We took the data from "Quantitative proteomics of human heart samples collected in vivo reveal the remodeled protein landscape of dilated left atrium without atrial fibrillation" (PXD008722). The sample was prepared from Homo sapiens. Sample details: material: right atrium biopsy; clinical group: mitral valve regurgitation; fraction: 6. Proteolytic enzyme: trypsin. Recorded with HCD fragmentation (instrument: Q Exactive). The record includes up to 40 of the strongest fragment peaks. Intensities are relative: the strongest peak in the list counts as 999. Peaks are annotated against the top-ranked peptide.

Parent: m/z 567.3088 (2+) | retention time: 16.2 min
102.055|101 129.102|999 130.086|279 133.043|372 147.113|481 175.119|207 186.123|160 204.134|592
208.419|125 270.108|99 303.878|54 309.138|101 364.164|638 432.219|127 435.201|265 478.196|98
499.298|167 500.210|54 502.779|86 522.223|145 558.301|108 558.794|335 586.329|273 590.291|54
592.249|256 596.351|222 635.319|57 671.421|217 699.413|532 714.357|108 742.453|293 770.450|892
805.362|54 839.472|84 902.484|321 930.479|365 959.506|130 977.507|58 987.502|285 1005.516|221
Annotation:
y1-H2O+ 129.102
y1-NH3+ 130.086
imm(C(cam)) 133.043
y1+ 147.113
y2-H2O+ 186.123
y2+ 204.134
y3+ 364.164
y4+ 435.201
b4+ 499.298
precursor-H2O++ 558.301
precursor-NH3++ 558.794
b5+ 586.329
y6+ 635.319
a6+ 671.421
b6+ 699.413
a7+ 742.453
b7+ 770.450
a8+ 902.484
b8+ 930.479
a9+ 959.506
y9+ 977.507
b9+ 987.502
Potential peptides:
1. RTLQSLAC(cam)GK 99%
Modifications: carbamidomethylation on C8; Calculated mass: 1132.6023 Da; Bond coverage: 7 of 9; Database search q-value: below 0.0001; Neutral mass: 1132.603 Da; Order not fixed by the main ion series: T2-Q4